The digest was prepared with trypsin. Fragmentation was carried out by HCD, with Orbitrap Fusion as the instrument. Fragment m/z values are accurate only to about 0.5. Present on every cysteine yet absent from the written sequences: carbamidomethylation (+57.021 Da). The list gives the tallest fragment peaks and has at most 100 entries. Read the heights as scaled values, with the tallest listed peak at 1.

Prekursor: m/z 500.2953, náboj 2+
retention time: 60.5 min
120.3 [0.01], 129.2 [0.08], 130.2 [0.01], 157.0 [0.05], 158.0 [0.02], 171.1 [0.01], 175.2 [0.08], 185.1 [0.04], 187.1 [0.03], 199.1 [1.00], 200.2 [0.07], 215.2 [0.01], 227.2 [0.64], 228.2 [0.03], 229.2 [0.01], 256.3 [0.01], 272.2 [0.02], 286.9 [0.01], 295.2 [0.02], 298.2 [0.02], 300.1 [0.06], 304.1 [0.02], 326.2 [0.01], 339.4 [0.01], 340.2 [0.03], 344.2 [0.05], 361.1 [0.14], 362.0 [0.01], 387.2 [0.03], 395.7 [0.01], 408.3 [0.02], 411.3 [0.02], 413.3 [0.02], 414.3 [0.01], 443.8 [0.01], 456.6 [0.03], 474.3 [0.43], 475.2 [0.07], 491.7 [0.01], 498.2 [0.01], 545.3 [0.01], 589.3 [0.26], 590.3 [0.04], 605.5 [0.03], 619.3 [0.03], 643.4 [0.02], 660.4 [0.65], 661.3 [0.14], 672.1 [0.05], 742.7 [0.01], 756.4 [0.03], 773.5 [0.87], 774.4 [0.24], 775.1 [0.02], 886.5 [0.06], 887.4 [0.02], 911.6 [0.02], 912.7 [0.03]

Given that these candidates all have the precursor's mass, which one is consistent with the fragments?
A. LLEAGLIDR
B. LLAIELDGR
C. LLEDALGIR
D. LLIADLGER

LLIADLGER, candidate D. The b and y ions that match come to 7 for A, 10 for B, 7 for C and 14 for D.

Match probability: 99%
Identified fragments: 175.2 [y1] | 361.1 [y3] | 474.3 [y4] | 589.3 [y5] | 295.2 [y5++] | 660.4 [y6] | 773.5 [y7] | 387.2 [y7++] | 886.5 [y8] | 227.2 [b2] | 340.2 [b3] | 411.3 [b4] | 344.2 [y3-NH3] | 643.4 [y6-NH3] | 756.4 [y7-NH3] | 199.1 [a2] | 362.0 [y3 iso1] | 475.2 [y4 iso1] | 590.3 [y5 iso1] | 661.3 [y6 iso1] | 774.4 [y7 iso1] | 887.4 [y8 iso1]